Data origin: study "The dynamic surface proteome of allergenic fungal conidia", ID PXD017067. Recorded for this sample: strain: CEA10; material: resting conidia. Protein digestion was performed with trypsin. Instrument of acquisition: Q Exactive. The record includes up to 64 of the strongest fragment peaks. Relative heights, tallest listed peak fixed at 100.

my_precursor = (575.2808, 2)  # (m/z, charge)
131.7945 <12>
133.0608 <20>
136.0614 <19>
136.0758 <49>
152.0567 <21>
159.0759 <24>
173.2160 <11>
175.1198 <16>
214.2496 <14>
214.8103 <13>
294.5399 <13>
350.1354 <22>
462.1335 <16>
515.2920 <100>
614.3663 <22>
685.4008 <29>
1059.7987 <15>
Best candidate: GEYDAVPATAR
Estimated probability: 99%
Modified residues: none
Intensity explained: 63%
Bonds covered: 5 of 10
Protein: Aconitate hydratase, mitochondrial (acoA, Q4WLN1)
Location: 643-653
Observed mass: 1148.547 Da
Peptide ends: one end was not made by the enzyme
Order not shown by the fragments: G1-Y3, P7-A10
Identified fragments: imm. Y (136.0758); a(2) (159.0759); y(1) (175.1198); b(3) (350.1354); y(5) (515.2920); y(6) (614.3663); y(7) (685.4008)